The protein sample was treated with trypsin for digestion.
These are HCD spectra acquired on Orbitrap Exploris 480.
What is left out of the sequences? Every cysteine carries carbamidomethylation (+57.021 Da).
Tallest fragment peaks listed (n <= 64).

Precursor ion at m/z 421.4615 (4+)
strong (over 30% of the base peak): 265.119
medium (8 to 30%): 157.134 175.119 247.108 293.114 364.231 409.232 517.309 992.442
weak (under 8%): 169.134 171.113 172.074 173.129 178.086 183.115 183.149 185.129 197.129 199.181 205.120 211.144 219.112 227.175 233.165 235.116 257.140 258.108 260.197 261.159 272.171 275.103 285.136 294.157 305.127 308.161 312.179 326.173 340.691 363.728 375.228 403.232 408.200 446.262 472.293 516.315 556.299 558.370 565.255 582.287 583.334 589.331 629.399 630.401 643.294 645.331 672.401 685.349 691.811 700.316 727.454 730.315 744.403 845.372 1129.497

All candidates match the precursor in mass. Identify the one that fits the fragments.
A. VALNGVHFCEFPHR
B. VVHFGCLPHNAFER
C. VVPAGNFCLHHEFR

Choice A (VALNGVHFCEFPHR). Matches among the b and y ions: 13 for A, 2 for B and 1 for C.

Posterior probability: 99%
Explained peaks: b_2 at 171.113, y_1 at 175.119, y_3^2 at 205.120, y_2 at 312.179, y_3 at 409.232, y_4 at 556.299, y_8^2 at 565.255, y_10^2 at 643.294, y_5 at 685.349, y_11-NH3^2 at 691.811, y_11^2 at 700.316, y_6 at 845.372, y_7 at 992.442, y_8 at 1129.497